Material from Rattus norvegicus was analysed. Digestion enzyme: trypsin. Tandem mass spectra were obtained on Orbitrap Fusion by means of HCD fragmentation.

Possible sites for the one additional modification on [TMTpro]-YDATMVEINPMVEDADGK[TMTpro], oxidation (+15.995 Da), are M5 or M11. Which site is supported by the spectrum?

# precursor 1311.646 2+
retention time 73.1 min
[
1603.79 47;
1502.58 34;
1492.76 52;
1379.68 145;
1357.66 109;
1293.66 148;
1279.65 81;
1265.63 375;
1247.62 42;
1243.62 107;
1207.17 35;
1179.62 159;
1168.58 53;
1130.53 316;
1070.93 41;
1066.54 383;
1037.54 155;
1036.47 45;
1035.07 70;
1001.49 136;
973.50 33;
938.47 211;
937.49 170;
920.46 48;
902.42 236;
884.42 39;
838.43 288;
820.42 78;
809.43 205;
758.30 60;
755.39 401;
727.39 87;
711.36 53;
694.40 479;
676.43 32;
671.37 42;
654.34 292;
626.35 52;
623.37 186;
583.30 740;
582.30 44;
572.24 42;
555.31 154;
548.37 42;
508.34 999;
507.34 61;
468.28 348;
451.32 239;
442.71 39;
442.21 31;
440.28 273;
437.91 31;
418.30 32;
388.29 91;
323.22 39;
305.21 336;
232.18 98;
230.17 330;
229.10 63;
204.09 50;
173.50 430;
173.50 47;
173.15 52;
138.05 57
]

Result: site M5, [TMTpro]-YDATM[Oxidation]VEINPMVEDADGK[TMTpro]. Evidence: b5 at 902.42, b7 at 1130.53 and y9 at 1265.63. Fits M5. Does not fit M11.

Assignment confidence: 99%
Matched peaks: y1 (451.32); y2 (508.34); y3 (623.37); y4 (694.40); y5 (809.43); y6 (938.47); y7 (1037.54); y8 (1168.58); y9 (1265.63); y10 (1379.68); y11 (1492.76); b1 (468.28); b2 (583.30); b3 (654.34); b4 (755.39); b5 (902.42); b6 (1001.49); b7 (1130.53); b8 (1243.62); b9 (1357.66); y6-18 (920.46); y9-18 (1247.62); y12-18 (1603.79); b5-64 (838.43); b5-18 (884.42); b6-64 (937.49); b7-64 (1066.54); b8-64 (1179.62); b9-64 (1293.66); a1 (440.28); a2 (555.31); a3 (626.35); a4 (727.39); a6 (973.50); prec-64^2+ (1279.65); internal PM (229.10); internal NPMV (442.21); internal PMVED (572.24); intact tag (305.21)